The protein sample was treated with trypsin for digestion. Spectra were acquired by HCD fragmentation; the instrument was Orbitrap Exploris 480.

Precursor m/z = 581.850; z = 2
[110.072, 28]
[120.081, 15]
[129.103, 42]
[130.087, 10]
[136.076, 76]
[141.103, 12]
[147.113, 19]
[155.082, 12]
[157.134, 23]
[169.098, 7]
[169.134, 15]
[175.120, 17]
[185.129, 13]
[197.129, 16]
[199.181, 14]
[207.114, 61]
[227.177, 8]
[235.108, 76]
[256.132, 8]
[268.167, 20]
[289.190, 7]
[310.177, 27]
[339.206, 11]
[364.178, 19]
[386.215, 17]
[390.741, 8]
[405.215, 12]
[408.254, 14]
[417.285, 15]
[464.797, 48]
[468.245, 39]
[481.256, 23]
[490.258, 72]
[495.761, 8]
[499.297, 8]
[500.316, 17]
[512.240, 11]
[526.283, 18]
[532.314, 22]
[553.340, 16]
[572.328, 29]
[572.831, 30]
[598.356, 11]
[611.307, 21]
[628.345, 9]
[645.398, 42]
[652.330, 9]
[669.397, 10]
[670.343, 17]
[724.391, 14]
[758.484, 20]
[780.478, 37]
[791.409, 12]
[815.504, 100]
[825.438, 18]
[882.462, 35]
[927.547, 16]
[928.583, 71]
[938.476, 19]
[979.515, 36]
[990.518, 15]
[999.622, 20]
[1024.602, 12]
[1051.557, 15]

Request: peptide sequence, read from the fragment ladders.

Converting the precursor at m/z 581.850 (2+) to neutral mass gives 1161.685 Da.

y series from the C-terminal end, starting value H2O + H+ (19.018):
y1 147.113: +128.095 = K
y3 289.190: +142.077 = a gap consistent with A + A
y4 417.285: +128.095 = K
y5 532.314: +115.029 = D
y6 645.398: +113.084 = L/I
y7 758.484: +113.086 = L/I
y8 815.504: +57.020 = G
y9 928.583: +113.079 = L/I
y10 999.622: +71.039 = A
From the end of the y ladder to the whole peptide (MH+): 163.07 = Y

The b series is read from the N-terminus and starts from a proton (1.007):
b2 235.108: +234.101 = tentatively A + Y, or F + S, or H + P, order unknown
b4 405.215: +170.107 = tentatively A + V, or G + L/I, order unknown

Putting the steps together: YALGLLDK[142.077 Da]K. This is not a full sequence. I and L are not distinguished.

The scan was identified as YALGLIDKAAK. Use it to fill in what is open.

142.077: AA, 142.074 by calculation
The whole peptide comes to 1161.676 Da, against 1161.685 measured.

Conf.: 99%
Fragment ions: 129.10 -> y1-18 | 130.09 -> y1-17 | 136.08 -> imm(Y) | 147.11 -> y1 | 157.13 -> AL-28 internal | 185.13 -> AL internal | 207.11 -> a2 | 235.11 -> b2 | 289.19 -> y3 | 405.22 -> b4 | 408.25 -> y8(2+) | 417.29 -> y4 | 464.80 -> y9(2+) | 500.32 -> y10(2+) | 532.31 -> y5 | 645.40 -> y6 | 758.48 -> y7 | 815.50 -> y8 | 927.55 -> b9-18 | 928.58 -> y9 | 999.62 -> y10
Likely interfering peptide: ILFYTGVSHK, 2+, precursor 582.83. Ions: 227.18 -> b2 | 628.35 -> y6 | 791.41 -> y7 | 938.48 -> y8 | 1051.56 -> y9